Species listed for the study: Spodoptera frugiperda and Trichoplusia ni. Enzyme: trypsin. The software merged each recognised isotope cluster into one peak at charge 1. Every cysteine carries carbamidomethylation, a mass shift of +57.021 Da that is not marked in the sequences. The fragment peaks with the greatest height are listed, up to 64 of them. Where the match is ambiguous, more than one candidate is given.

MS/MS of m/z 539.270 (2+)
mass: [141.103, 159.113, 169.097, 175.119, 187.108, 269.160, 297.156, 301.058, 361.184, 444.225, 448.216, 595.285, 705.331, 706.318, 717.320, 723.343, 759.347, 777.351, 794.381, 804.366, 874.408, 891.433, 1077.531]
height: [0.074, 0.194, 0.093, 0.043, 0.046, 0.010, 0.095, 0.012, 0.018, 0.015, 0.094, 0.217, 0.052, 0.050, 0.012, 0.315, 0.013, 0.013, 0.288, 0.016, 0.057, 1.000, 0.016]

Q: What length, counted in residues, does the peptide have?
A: Residue count: 10.

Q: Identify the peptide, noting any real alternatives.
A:
- SVPAQFSADR (confidence 99%)

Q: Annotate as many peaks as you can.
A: {"y8": 891.433, "y6": 723.343, "y7": 794.381, "y5": 595.285, "a2": 159.113, "int(PAQ)": 297.156, "y4": 448.216, "b2-H2O": 169.097, "y8-NH3": 874.408, "y6-H2O": 705.331, "y6-NH3": 706.318, "b2": 187.108, "y1": 175.119, "y3": 361.184, "parent": 1077.531, "int(PAQF)": 444.225, "y7-NH3": 777.351}

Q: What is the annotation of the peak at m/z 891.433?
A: m/z 891.433 represents y8, namely the last 8 residues (PAQFSADR), charge 1+.

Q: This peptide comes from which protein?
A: Antichymotrypsin-2-like isoform X3 (LOC113492637, A0A7E5VCJ4, Trichoplusia ni), residues 381 to 390.

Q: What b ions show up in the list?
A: b2.